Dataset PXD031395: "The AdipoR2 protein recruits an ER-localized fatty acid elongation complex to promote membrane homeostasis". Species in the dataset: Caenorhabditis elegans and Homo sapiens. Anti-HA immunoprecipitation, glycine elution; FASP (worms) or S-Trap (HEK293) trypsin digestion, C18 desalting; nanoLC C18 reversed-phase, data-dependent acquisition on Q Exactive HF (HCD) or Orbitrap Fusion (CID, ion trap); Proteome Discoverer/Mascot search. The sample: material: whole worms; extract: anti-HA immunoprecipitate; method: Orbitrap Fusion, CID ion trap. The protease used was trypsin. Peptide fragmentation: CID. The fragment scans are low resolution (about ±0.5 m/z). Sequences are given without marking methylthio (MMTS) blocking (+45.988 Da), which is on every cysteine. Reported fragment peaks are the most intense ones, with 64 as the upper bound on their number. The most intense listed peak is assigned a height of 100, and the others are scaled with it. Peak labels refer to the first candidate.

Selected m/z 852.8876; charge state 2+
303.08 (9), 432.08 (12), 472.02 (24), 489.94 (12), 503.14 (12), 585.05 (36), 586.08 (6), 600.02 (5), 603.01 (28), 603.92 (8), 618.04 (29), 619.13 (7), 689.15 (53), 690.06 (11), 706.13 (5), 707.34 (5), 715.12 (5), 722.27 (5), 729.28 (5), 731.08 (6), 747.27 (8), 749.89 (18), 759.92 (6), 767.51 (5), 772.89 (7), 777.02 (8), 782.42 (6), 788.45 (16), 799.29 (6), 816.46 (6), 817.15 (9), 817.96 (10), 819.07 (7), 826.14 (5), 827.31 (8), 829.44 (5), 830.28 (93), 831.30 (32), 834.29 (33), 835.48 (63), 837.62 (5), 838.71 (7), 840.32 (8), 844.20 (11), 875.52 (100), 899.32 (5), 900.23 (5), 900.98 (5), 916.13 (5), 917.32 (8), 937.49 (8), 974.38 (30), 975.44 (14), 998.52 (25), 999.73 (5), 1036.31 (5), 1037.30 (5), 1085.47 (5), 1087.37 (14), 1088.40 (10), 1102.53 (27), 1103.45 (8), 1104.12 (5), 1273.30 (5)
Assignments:
303.08: y(2)
432.08: y(3)
503.14: y(4)
618.04: y(5)
689.15: y(6)
875.52: y(8)
974.38: y(9)
1102.53: y(10)
489.94: b(4)
603.01: b(5)
731.08: b(6)
830.28: b(7)
917.32: b(8)
1087.37: b(10)
1273.30: b(12)
1085.47: y(10)-NH3
472.02: b(4)-H2O
585.05: b(5)-H2O
899.32: b(8)-H2O
998.52: b(9)-H2O
788.45: y(7) or y(14)-H2O^2
603.92: b(5) 13C
619.13: y(5) 13C
690.06: y(6) 13C
831.30: b(7) 13C
975.44: y(9) 13C
1088.40: b(10) 13C
1103.45: y(10) 13C
Best hit: (pyro)-QCQTLQVSVADAEQR
Reliability: 99%
Calculated monoisotopic mass: 1703.7607 Da; Mass error: -0.0 ppm; Backbone bonds with an ion: 10 of 14; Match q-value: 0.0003; Protein match: Keratin, type II cytoskeletal 4 (KRT4, P19013); Location: 375-389; Species: Homo sapiens; Neutral mass: 1703.761 Da; Order not shown by the fragments: Q1-T4, Q14-R15